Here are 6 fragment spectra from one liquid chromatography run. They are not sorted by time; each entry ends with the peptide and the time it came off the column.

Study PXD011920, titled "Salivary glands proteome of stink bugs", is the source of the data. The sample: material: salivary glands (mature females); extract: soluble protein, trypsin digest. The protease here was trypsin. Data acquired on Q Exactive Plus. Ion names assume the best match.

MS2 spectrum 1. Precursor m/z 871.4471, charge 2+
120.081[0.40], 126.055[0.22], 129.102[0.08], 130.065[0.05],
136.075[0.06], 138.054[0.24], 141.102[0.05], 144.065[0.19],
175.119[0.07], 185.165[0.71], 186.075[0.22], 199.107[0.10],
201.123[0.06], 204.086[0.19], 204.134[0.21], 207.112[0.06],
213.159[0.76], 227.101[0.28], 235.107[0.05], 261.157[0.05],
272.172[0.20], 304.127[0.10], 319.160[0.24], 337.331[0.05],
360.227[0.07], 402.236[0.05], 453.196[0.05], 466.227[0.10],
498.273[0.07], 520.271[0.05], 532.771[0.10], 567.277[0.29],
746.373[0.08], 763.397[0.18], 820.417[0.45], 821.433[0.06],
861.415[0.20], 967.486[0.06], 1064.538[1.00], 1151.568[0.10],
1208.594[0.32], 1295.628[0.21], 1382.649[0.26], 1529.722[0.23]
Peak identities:
204.134 y2 +GK
319.160 y3 +N(deam)
466.227 y4 +F
567.277 y5 +T
763.397 y7 +PV
820.417 y8 +G
967.486 y9 +F
1064.538 y10 +P
532.771 y10²⁺
1151.568 y11 +S
1208.594 y12 +G
1295.628 y13 +S
1382.649 y14 +S
1529.722 y15 +F
213.159 b2 +VI
360.227 b3 +F
129.102 y1-H2O
746.373 y7-NH3
185.165 a2
201.123 int. VT
207.112 int. FS-CO
235.107 int. FS
261.157 int. IF
498.273 int. PFGPV
120.081 imm. F
Likeliest peptide: VIFSSGSPFGPVTFN(deam)GK
Assignment confidence: 0.99
Retention time: 47.7 min

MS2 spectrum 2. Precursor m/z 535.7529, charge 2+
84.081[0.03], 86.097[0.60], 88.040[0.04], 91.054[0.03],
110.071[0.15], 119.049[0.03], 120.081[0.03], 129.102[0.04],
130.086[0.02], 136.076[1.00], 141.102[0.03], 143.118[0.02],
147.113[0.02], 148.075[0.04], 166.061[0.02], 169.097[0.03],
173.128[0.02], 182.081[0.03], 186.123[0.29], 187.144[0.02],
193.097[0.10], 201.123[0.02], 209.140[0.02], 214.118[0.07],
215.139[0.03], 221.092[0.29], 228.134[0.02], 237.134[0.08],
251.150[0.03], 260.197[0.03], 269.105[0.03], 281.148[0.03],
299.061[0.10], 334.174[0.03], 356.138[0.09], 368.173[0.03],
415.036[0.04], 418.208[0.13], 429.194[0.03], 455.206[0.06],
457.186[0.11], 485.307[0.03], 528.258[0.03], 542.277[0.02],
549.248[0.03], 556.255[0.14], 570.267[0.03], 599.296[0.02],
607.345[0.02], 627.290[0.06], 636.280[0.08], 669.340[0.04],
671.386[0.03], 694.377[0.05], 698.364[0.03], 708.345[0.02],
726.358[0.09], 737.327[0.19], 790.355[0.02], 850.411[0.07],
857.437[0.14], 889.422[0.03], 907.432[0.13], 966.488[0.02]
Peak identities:
182.081 y1 +Y
281.148 y2 +V
418.208 y3 +H
549.248 y4 +M
636.280 y5 +S
737.327 y6 +T
850.411 y7 +L
907.432 y8 +G
221.092 b2 +YG
334.174 b3 +L
790.355 b7
889.422 b8 +V
193.097 a2
187.144 int. LT-CO
209.140 int. HV-CO
215.139 int. LT
237.134 int. HV
269.105 int. MH
356.138 int. SMH
368.173 int. MHV
455.206 int. SMHV
457.186 int. TSMH
86.097 imm. L/I
110.071 imm. H
136.076 imm. Y
Likeliest peptide: YGLTSMHVY
Assignment confidence: 0.99
Retention time: 33.9 min

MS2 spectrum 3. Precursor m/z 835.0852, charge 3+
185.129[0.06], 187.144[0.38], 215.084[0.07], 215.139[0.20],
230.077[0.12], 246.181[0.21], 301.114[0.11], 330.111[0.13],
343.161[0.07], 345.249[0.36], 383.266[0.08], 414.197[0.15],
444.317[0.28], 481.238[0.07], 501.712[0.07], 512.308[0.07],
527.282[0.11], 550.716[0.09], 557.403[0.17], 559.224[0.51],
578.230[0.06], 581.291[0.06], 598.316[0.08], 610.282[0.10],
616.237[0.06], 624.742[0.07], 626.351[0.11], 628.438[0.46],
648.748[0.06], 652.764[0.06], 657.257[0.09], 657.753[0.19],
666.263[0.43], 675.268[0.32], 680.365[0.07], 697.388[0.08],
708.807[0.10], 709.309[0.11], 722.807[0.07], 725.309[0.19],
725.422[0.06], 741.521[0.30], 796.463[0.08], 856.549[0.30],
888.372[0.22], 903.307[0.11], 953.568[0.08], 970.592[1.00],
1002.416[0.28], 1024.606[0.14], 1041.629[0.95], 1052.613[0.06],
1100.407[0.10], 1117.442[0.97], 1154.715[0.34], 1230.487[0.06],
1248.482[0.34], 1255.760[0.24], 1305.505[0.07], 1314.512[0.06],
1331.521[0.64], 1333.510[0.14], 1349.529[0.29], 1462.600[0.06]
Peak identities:
246.181 y2 +VK
345.249 y3 +V
444.317 y4 +V
557.403 y5 +L
628.438 y6 +A
741.521 y7 +I
856.549 y8 +D
970.592 y9 +N
1041.629 y10 +A
1154.715 y11 +L
1255.760 y12 +T
215.139 b2 +TI
481.238 b4 +EH
610.282 b5 +E
725.309 b6 +N(deam)
888.372 b7 +Y
1002.416 b8 +N
501.712 b8²⁺
1117.442 b9 +D
559.224 b9²⁺
1248.482 b10 +M
624.742 b10²⁺
1349.529 b11 +T
675.268 b11²⁺
953.568 y9-NH3
1024.606 y10-NH3
512.308 y10-H2O²⁺
1100.407 b9-NH3
550.716 b9-NH3²⁺
616.237 b10-NH3²⁺
1331.521 b11-H2O
666.263 b11-H2O²⁺
722.807 b12-H2O²⁺
187.144 a2
185.129 int. LA
230.077 int. ND
301.114 int. AND
343.161 int. NDI
383.266 int. ALVV
414.197 int. LAND
Likeliest peptide: TIEHEN(deam)YNDMTLANDIALVVVK
Assignment confidence: 0.99
Retention time: 53.5 min

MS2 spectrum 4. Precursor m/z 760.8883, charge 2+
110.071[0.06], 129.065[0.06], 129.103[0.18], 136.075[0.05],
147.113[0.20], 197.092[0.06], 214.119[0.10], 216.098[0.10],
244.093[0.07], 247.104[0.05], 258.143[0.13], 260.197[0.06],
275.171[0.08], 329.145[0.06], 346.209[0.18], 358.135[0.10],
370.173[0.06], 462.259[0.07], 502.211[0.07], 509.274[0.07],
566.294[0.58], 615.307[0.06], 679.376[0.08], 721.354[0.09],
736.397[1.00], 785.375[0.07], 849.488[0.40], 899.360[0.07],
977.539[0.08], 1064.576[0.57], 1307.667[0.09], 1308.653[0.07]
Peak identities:
147.113 y1 +K
275.171 y2 +Q
346.209 y3 +A
509.274 y4 +Y
566.294 y5 +G
679.376 y6 +I
736.397 y7 +G
849.488 y8 +I
977.539 y9 +Q
1064.576 y10 +S
1307.667 y12 +N(deam)Q
214.119 b2 +VN
329.145 b3 +N(deam)
785.375 b7
129.103 y1-H2O
258.143 y2-NH3
197.092 b2-NH3
216.098 int. QS
244.093 int. N(deam)Q
358.135 int. NN(deam)Q
136.075 imm. Y
Likeliest peptide: VNN(deam)QSQIGIGYAQK
Assignment confidence: 0.98
Retention time: 23.2 min

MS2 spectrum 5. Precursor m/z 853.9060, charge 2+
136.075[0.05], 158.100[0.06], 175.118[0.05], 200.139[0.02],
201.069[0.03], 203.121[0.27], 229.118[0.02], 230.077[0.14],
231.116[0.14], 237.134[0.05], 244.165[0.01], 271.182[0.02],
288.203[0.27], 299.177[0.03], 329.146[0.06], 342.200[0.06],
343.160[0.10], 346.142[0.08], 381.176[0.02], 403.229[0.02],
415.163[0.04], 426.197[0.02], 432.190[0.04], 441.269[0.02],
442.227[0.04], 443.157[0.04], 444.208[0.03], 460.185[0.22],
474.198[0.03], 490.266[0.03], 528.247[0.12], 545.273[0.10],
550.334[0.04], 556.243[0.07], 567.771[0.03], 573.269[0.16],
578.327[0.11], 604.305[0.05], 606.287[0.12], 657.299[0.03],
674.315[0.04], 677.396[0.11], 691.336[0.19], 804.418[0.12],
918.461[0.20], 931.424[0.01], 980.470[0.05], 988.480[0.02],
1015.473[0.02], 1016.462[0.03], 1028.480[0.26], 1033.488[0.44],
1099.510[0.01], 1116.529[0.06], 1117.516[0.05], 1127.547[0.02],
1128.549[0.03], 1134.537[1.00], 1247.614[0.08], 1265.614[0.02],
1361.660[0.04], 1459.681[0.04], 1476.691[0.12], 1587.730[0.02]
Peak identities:
175.118 y1 +R
288.203 y2 +L
403.229 y3 +D
490.266 y4 +S
604.305 y5 +N
691.336 y6 +S
804.418 y7 +I
918.461 y8 +N
1033.488 y9 +N(deam)
1134.537 y10 +T
567.771 y10²⁺
1247.614 y11 +I
1361.660 y12 +N
1476.691 y13 +D
231.116 b2 +MV
346.142 b3 +D
460.185 b4 +N
573.269 b5 +I
674.315 b6 +T
1016.462 b9 +N(deam)NI
1015.473 y9-H2O
1116.529 y10-H2O
1117.516 y10-NH3
443.157 b4-NH3
556.243 b5-NH3
203.121 a2
432.190 a4
545.273 a5
988.480 a9
229.118 int. DL
230.077 int. DN
329.146 int. VDN
343.160 int. DNI
442.227 int. VDNI
444.208 int. DNIT
Likeliest peptide: MVDNITN(deam)NISNSDLR
Assignment confidence: 0.98
Retention time: 27.7 min

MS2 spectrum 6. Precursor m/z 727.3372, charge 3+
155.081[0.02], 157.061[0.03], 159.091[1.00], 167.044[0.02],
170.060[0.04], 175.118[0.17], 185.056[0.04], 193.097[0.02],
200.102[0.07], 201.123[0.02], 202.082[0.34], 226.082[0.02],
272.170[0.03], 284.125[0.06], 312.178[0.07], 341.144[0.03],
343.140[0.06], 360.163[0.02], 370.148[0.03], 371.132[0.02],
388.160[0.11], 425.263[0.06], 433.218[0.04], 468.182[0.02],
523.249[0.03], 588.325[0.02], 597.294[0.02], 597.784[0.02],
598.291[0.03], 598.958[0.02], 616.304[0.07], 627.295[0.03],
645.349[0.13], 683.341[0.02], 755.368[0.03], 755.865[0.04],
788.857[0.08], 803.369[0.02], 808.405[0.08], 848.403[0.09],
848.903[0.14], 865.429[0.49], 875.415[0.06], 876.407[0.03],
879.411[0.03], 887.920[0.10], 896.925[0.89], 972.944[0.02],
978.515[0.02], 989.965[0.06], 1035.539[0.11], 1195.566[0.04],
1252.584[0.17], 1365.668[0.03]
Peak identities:
175.118 y1 +R
312.178 y2 +H
425.263 y3 +L
588.325 y4 +Y
645.349 y5 +G
808.405 y6 +Y
865.429 y7 +G
433.218 y7²⁺
978.515 y8 +I
1035.539 y9 +G
1195.566 y10 +C(cam)
598.291 y10²⁺
1252.584 y11 +G
1365.668 y12 +L
683.341 y12²⁺
755.368 y14²⁺ +GS
848.403 y16²⁺ +GE
896.925 y17²⁺ +P
989.965 y18²⁺ +W
202.082 b2 +SN
388.160 b3 +W
887.920 y17-H2O²⁺
185.056 b2-NH3
370.148 b3-H2O
371.132 b3-NH3
468.182 b4-NH3
360.163 a3
155.081 int. PG
201.123 int. SL
284.125 int. PGE
341.144 int. PGEG
159.091 imm. W
755.865 y14²⁺ 13C
848.903 y16²⁺ 13C
Likeliest peptide: SNWPGEGSLGC(cam)GIGYGYLHR
Assignment confidence: 0.99
Retention time: 40.4 min